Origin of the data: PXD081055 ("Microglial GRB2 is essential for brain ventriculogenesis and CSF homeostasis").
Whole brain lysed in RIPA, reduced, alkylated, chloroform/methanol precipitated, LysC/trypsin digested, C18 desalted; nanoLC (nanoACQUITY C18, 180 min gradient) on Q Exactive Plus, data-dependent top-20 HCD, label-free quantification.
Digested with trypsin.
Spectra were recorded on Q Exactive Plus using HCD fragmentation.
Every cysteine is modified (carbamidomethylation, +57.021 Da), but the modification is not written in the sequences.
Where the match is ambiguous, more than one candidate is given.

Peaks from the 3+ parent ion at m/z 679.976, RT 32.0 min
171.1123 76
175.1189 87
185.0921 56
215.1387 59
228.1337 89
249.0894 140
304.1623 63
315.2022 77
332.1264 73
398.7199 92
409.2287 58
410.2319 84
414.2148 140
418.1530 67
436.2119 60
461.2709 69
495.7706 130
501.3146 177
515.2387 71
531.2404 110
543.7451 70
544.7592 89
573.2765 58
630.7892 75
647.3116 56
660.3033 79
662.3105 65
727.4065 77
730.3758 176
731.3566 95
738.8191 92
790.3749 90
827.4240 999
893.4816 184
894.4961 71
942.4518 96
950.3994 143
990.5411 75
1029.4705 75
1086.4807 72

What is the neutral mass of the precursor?
Take the m/z, subtract 1.00728, multiply what remains by 3, and you get 2036.906 Da.

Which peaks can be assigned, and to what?
175.12 [y1]; 436.21 [y4]; 573.28 [y5]; 660.30 [y6]; 731.36 [y7]; 1029.47 [y10]; 515.24 [y10^2]; 1086.48 [y11]; 543.75 [y11^2]; 630.79 [y13^2]; 738.82 [y15^2]; 249.09 [b2]; 185.09 [b2-CH4SO]; 332.13 [b3-H2O]

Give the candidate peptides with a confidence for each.
M(ox)TTVLSESSGPSNASHSSSR
Confidence: 99%

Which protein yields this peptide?
Phospholipid transfer protein C2CD2L (C2cd2l, Q80X80), residues 478 to 497.

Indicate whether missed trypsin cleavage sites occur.
Missed cleavages: none.

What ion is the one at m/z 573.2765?
m/z 573.2765 is labelled y5, which refers to the last 5 residues (HSSSR), charge 1+.